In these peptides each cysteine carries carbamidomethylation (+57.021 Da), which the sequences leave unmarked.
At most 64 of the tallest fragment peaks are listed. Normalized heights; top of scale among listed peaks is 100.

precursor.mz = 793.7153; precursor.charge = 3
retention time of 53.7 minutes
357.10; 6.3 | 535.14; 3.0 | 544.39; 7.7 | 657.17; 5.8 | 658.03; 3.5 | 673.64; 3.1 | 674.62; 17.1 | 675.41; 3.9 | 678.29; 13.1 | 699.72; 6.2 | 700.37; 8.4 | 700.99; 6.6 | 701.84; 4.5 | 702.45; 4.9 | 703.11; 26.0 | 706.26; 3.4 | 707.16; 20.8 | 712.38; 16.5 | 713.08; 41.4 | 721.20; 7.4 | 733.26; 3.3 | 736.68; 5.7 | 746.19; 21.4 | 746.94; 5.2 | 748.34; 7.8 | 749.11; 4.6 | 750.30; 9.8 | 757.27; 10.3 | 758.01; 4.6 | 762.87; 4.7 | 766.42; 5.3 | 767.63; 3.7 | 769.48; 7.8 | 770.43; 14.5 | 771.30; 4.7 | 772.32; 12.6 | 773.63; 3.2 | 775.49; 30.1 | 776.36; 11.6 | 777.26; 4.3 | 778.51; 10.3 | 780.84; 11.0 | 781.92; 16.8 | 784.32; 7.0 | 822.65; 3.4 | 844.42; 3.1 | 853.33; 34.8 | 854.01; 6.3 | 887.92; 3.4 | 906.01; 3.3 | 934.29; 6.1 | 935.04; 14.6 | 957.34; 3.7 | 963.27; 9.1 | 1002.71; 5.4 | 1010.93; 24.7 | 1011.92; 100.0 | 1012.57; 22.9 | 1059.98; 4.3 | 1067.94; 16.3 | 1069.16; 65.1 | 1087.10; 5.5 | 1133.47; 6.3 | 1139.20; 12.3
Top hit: IENPGYLTSPGYPHSYHPSEK(+6)
Reliability: confident
Theoretical neutral mass: 2378.1275 Da | Cleavages seen: 9 of 20 | Organism: Mus musculus | Order not fixed by the main ion series: I1-E2, Y6-T8, P10-H14, Y16-S19, E20-K21
Labelled peaks:
357.10; 6.3 <b3> | 535.14; 3.0 <?> | 544.39; 7.7 <?> | 657.17; 5.8 <?> | 658.03; 3.5 <?> | 673.64; 3.1 <?> | 674.62; 17.1 <?> | 675.41; 3.9 <?> | 678.29; 13.1 <?> | 699.72; 6.2 <?> | 700.37; 8.4 <b19+++> | 700.99; 6.6 <?> | 701.84; 4.5 <?> | 702.45; 4.9 <?> | 703.11; 26.0 <y12++> | 706.26; 3.4 <?> | 707.16; 20.8 <?> | 712.38; 16.5 <?> | 713.08; 41.4 <y19+++> | 721.20; 7.4 <?> | 733.26; 3.3 <?> | 736.68; 5.7 <?> | 746.19; 21.4 <y13++> | 746.94; 5.2 <?> | 748.34; 7.8 <y6-H2O> | 749.11; 4.6 <?> | 750.30; 9.8 <?> | 757.27; 10.3 <?> | 758.01; 4.6 <?> | 762.87; 4.7 <?> | 766.42; 5.3 <y6> | 767.63; 3.7 <?> | 769.48; 7.8 <b7-H2O> | 770.43; 14.5 <b7-NH3> | 771.30; 4.7 <b7-NH3 iso1> | 772.32; 12.6 <?> | 773.63; 3.2 <?> | 775.49; 30.1 <?> | 776.36; 11.6 <?> | 777.26; 4.3 <?> | 778.51; 10.3 <?> | 780.84; 11.0 <?> | 781.92; 16.8 <?> | 784.32; 7.0 <?> | 822.65; 3.4 <?> | 844.42; 3.1 <?> | 853.33; 34.8 <y7> | 854.01; 6.3 <?> | 887.92; 3.4 <?> | 906.01; 3.3 <?> | 934.29; 6.1 <?> | 935.04; 14.6 <y16++> | 957.34; 3.7 <?> | 963.27; 9.1 <y17++> | 1002.71; 5.4 <?> | 1010.93; 24.7 <?> | 1011.92; 100.0 <y18++> | 1012.57; 22.9 <?> | 1059.98; 4.3 <?> | 1067.94; 16.3 <?> | 1069.16; 65.1 <y19++> | 1087.10; 5.5 <?> | 1133.47; 6.3 <?> | 1139.20; 12.3 <?>

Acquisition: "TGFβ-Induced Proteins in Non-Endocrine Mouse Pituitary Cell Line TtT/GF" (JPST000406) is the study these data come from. Species sampled: Mus musculus. Recorded for this sample: strain: TtT/GF; material: cultured cells; silac mix: vehicle (light) and TGFβ (heavy); fraction: fraction 13. Digestion enzyme: trypsin. For these measurements the instrument was LTQ Orbitrap. Fragment m/z values are accurate only to about 0.5.